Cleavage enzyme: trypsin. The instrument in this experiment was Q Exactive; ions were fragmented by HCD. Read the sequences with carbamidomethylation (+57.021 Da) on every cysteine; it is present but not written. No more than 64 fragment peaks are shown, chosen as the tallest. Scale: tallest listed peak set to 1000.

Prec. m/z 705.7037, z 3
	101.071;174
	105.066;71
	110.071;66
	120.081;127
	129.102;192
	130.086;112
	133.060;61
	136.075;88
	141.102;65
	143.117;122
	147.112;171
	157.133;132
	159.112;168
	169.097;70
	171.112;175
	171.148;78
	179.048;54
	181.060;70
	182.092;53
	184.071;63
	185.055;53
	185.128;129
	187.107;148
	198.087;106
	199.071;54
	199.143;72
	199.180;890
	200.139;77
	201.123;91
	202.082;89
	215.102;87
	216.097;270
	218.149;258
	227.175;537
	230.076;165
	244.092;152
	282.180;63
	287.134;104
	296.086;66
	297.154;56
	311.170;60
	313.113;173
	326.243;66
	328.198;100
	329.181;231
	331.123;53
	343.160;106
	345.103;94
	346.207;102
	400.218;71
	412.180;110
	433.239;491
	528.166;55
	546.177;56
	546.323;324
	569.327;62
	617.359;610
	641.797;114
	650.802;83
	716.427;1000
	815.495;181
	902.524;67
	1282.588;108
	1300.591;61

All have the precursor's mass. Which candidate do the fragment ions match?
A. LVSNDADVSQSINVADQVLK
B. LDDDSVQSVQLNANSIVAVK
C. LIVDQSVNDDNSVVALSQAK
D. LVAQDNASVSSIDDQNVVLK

Answer: C

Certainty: near certain, 99%
Identified fragments: y1 at 147.11, y2 at 218.15, y3 at 346.21, y4 at 433.24, y5 at 546.32, y6 at 617.36, y7 at 716.43, y8 at 815.50, y9 at 902.52, b2 at 227.18, b3 at 326.24, b5 at 569.33, b12 at 1300.59, y1-H2O at 129.10, y1-NH3 at 130.09, y2-H2O at 200.14, y2-NH3 at 201.12, y3-H2O at 328.20, y3-NH3 at 329.18, b12-H2O at 1282.59, a2 at 199.18, internal VA-CO at 143.12, internal AL-CO at 157.13, internal SV-CO at 159.11, internal SV-H2O at 169.10, internal VA at 171.11, internal VV-CO at 171.15, internal NS-H2O at 184.07, internal AL at 185.13, internal SV at 187.11, internal QS-H2O at 198.09, internal VV at 199.14, internal NS at 202.08, internal VD at 215.10, internal QS at 216.10, internal ND at 230.08, internal DQ at 244.09, internal SQA at 287.13, internal DQS-H2O at 313.11, internal DQS at 331.12, internal VDQ at 343.16, internal NDD at 345.10, internal NSVV at 400.22, imm. Q at 101.07